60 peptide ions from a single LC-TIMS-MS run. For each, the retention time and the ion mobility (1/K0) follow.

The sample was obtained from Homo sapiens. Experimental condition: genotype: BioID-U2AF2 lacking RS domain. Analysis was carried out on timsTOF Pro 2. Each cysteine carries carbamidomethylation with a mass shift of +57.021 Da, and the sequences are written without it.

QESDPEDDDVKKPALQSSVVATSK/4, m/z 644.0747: 44.6 min, 1/K0 0.946
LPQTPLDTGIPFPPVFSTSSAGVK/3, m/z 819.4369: 99.8 min, 1/K0 0.977
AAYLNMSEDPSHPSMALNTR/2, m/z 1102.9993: 61.6 min, 1/K0 1.235
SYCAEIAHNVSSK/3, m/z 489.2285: 36.5 min, 1/K0 0.819
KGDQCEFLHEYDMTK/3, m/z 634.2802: 50.8 min, 1/K0 0.945
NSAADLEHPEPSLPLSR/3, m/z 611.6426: 59.7 min, 1/K0 0.958
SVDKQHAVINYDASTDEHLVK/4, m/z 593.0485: 46.1 min, 1/K0 0.945
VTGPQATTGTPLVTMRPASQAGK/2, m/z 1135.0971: 54.6 min, 1/K0 1.291
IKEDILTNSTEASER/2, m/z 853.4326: 44.0 min, 1/K0 1.113
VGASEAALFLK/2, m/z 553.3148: 64.9 min, 1/K0 0.897
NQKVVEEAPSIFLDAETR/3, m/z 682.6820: 69.2 min, 1/K0 0.966
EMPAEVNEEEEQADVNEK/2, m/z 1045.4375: 51.0 min, 1/K0 1.169
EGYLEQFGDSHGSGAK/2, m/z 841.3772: 47.4 min, 1/K0 1.090
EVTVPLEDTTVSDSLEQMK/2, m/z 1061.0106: 80.1 min, 1/K0 1.211
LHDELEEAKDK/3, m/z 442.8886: 26.4 min, 1/K0 0.783
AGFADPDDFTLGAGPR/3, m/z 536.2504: 74.3 min, 1/K0 0.850
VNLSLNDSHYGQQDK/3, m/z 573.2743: 44.3 min, 1/K0 0.827
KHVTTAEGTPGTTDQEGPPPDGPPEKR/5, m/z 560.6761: 29.1 min, 1/K0 0.894
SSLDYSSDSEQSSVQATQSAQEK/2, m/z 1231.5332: 44.5 min, 1/K0 1.286
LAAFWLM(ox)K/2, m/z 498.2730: 71.1 min, 1/K0 0.832
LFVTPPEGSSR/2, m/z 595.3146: 52.7 min, 1/K0 0.925
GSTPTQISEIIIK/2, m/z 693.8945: 68.4 min, 1/K0 1.010
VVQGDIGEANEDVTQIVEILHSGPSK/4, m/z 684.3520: 90.1 min, 1/K0 0.931
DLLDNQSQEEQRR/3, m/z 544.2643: 34.4 min, 1/K0 0.881
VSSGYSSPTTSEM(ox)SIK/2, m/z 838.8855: 38.7 min, 1/K0 1.099
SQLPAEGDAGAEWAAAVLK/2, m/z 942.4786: 82.4 min, 1/K0 1.134
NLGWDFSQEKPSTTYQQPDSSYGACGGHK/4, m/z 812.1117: 60.7 min, 1/K0 1.000
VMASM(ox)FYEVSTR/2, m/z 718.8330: 58.5 min, 1/K0 1.014
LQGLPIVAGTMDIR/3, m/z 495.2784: 82.9 min, 1/K0 0.872
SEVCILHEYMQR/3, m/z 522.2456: 58.1 min, 1/K0 0.849
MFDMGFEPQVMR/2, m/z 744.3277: 80.8 min, 1/K0 1.020
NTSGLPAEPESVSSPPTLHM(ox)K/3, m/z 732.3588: 54.9 min, 1/K0 0.989
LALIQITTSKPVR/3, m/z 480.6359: 61.2 min, 1/K0 0.855
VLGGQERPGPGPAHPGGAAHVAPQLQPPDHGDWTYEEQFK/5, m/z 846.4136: 60.8 min, 1/K0 1.075
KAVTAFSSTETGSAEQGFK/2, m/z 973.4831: 46.4 min, 1/K0 1.162
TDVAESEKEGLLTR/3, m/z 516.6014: 43.8 min, 1/K0 0.843
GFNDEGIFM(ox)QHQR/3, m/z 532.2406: 50.9 min, 1/K0 0.851
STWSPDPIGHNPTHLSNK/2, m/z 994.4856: 48.1 min, 1/K0 1.153
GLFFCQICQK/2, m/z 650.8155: 68.2 min, 1/K0 0.984
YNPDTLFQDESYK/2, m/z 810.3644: 65.8 min, 1/K0 1.054
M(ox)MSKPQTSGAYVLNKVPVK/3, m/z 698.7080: 50.5 min, 1/K0 1.041
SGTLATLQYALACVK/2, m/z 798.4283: 83.8 min, 1/K0 1.137
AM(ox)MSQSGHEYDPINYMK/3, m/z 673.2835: 56.5 min, 1/K0 0.886
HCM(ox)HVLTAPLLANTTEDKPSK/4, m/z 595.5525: 45.7 min, 1/K0 0.965
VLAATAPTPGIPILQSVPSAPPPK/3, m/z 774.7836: 86.4 min, 1/K0 1.077
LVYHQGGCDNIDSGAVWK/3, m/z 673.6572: 55.6 min, 1/K0 0.918
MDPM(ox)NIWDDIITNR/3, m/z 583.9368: 91.6 min, 1/K0 0.834
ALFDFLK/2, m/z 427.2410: 84.1 min, 1/K0 0.799
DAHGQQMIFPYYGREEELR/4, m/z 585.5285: 64.5 min, 1/K0 0.891
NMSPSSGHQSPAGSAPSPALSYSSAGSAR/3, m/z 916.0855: 47.4 min, 1/K0 1.035
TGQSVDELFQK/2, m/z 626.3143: 56.7 min, 1/K0 0.942
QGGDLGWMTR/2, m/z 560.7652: 56.6 min, 1/K0 0.894
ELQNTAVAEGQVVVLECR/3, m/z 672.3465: 68.7 min, 1/K0 0.960
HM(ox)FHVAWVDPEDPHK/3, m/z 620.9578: 50.5 min, 1/K0 0.917
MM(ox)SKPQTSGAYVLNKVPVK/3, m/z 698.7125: 48.5 min, 1/K0 1.032
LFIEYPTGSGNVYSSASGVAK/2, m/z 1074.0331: 73.9 min, 1/K0 1.210
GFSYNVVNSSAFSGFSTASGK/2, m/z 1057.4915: 78.6 min, 1/K0 1.229
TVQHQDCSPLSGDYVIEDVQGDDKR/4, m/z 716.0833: 59.9 min, 1/K0 0.964
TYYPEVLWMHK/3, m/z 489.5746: 69.4 min, 1/K0 0.808
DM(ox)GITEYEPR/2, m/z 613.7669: 48.8 min, 1/K0 0.933